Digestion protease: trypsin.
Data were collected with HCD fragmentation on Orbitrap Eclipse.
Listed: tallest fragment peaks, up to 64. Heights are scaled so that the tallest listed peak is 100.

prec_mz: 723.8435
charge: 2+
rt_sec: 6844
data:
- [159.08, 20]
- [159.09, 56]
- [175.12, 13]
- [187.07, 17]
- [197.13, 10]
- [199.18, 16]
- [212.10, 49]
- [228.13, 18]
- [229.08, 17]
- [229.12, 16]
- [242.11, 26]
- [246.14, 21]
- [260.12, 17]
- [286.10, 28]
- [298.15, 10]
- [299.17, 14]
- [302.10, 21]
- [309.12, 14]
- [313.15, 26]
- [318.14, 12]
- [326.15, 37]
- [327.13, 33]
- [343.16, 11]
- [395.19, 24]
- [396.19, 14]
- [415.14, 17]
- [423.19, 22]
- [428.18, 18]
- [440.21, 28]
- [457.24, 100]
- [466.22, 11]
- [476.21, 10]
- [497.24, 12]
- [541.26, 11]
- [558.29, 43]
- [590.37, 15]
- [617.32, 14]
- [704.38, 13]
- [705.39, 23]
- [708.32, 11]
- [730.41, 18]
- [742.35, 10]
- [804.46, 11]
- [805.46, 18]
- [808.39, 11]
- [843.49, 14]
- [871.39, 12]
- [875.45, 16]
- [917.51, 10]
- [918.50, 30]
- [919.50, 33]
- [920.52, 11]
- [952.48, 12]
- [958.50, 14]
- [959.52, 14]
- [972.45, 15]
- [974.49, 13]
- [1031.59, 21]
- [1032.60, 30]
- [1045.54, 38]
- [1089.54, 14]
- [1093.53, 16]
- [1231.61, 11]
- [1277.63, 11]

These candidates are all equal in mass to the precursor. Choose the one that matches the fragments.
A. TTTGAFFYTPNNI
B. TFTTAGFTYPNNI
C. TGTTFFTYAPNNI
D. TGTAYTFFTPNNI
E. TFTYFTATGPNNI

D fits best. The matched b and y ions number 3 for A, 2 for B, 4 for C, 6 for D and 2 for E.

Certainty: secure
Fragment matches: 159.08 is b_2, 228.13 is y_2-H2O, 229.12 is y_2-NH3, 242.11 is b_3-H2O, 246.14 is y_2, 260.12 is b_3, 313.15 is b_4-H2O, 326.15 is int PNN, 343.16 is y_3-NH3, 396.19 is int TFF, 440.21 is y_4-NH3, 457.24 is y_4, 476.21 is b_5-H2O, 497.24 is int TFFT, 541.26 is y_5-NH3, 558.29 is y_5, 742.35 is b_7, 972.45 is b_9-H2O